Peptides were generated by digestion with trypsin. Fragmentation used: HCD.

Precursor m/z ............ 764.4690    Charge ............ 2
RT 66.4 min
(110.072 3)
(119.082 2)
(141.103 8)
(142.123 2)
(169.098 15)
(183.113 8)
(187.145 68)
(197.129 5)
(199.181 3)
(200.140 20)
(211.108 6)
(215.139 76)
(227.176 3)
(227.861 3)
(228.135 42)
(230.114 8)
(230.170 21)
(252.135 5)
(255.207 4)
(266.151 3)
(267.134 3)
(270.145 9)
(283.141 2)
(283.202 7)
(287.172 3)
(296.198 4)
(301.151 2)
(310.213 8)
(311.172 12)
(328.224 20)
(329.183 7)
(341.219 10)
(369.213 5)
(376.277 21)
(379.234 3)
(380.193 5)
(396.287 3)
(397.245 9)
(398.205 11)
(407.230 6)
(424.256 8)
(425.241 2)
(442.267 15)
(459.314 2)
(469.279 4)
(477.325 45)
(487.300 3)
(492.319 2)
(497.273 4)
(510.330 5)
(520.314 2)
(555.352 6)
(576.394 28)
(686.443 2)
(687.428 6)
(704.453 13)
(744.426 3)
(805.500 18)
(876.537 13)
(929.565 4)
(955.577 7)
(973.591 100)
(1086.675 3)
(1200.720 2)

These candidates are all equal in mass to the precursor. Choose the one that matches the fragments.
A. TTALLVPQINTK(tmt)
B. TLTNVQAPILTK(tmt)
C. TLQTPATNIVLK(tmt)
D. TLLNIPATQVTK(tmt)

D

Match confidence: confident, 99%
Peak identities: 376.277 = y1 +K(tmt), 477.325 = y2 +T, 576.394 = y3 +V, 704.453 = y4 +Q, 805.500 = y5 +T, 876.537 = y6 +A, 973.591 = y7 +P, 487.300 = y7^2+, 1086.675 = y8 +I, 1200.720 = y9 +N, 215.139 = b2 +TL, 328.224 = b3 +L, 442.267 = b4 +N, 555.352 = b5 +I, 459.314 = y2-18, 686.443 = y4-18, 687.428 = y4-17, 955.577 = y7-18, 197.129 = b2-18, 310.213 = b3-18, 424.256 = b4-18, 425.241 = b4-17, 187.145 = a2, 141.103 = int(PA-28), 169.098 = int(PA), 199.181 = int(LL-28), 200.140 = int(LN-28), 227.176 = int(LL), 228.135 = int(LN), 230.114 = int(TQ), 252.135 = int(PAT-18), 270.145 = int(PAT), 283.141 = int(ATQ-18), 301.151 = int(ATQ), 311.172 = int(TQV-18), 329.183 = int(TQV), 341.219 = int(LLN), 398.205 = int(PATQ), 497.273 = int(PATQV), 230.170 = cleaved tag